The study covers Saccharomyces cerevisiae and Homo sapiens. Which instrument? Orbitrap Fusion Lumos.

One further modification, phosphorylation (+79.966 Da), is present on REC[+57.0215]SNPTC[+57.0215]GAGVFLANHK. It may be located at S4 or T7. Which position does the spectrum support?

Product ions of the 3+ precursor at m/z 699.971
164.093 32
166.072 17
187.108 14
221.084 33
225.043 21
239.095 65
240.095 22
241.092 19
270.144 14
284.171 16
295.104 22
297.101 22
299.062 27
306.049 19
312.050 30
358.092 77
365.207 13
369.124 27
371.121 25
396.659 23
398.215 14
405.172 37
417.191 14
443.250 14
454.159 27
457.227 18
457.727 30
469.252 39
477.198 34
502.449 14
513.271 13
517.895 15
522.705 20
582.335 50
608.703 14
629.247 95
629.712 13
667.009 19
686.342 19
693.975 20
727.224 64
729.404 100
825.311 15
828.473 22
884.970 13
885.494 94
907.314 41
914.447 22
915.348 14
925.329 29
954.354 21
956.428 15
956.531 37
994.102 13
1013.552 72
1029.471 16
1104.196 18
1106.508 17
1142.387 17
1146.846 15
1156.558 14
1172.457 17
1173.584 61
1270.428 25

The modification is located at S4, i.e. REC[+57.0215]S[+79.9663]NPTC[+57.0215]GAGVFLANHK. A modification at S4 accounts for y_13++ at 686.342 and b_5+ at 727.224, whereas one at T7 does not.

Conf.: near certain, 99%
Fragment annotation: {"y_2+": 284.171, "y_3+": 398.215, "y_4+": 469.252, "y_5+": 582.335, "y_6+": 729.404, "y_6++": 365.207, "y_7+": 828.473, "y_8+": 885.494, "y_8++": 443.250, "y_9+": 956.531, "y_10+": 1013.552, "y_11+": 1173.584, "y_13++": 686.342, "b_5+": 727.224, "b_7+": 925.329, "b_11+": 1270.428, "y_11-NH3+": 1156.558, "b_5-H3PO4+": 629.247, "b_7-H2O+": 907.314, "b_7-H2O++": 454.159, "b_9-H3PO4++": 522.705, "b_11-H3PO4+": 1172.457, "precursor-H2O+++": 693.975}